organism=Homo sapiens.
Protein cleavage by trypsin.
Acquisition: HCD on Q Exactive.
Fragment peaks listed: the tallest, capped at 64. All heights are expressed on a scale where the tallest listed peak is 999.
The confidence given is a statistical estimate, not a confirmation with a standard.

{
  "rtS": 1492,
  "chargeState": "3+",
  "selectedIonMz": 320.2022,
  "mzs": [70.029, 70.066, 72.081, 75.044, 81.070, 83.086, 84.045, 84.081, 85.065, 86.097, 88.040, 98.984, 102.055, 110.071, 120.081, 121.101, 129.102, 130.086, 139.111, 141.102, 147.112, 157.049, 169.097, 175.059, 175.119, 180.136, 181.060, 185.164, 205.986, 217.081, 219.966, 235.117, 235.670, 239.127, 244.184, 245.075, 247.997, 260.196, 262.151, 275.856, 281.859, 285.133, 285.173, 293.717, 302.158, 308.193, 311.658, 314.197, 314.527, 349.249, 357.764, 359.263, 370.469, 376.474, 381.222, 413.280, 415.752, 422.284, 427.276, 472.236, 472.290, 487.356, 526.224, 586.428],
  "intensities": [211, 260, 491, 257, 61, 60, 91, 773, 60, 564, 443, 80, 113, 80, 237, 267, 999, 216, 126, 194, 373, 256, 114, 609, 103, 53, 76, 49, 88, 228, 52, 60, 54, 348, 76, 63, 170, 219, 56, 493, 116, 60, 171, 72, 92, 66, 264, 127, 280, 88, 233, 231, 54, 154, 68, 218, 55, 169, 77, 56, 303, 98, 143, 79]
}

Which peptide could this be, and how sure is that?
{"DEKVKVLK": "secure, 99%"}

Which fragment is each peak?
147.112 = y1, 260.196 = y2, 359.263 = y3, 180.136 = y3(2+), 487.356 = y4, 244.184 = y4(2+), 586.428 = y5, 293.717 = y5(2+), 357.764 = y6(2+), 422.284 = y7(2+), 281.859 = y7(3+), 245.075 = b2, 472.236 = b4, 129.102 = y1-H2O, 130.086 = y1-NH3, 235.670 = y4-NH3(2+), 349.249 = y6-NH3(2+), 413.280 = y7-H2O(2+), 88.040 = a1, 217.081 = a2, 314.197 = precursor-H2O(3+), 314.527 = precursor-NH3(3+), 72.081 = V immonium, 84.045 = E-H2O immonium, 84.081 = K-NH3 immonium, 86.097 = L/I immonium, 102.055 = E immonium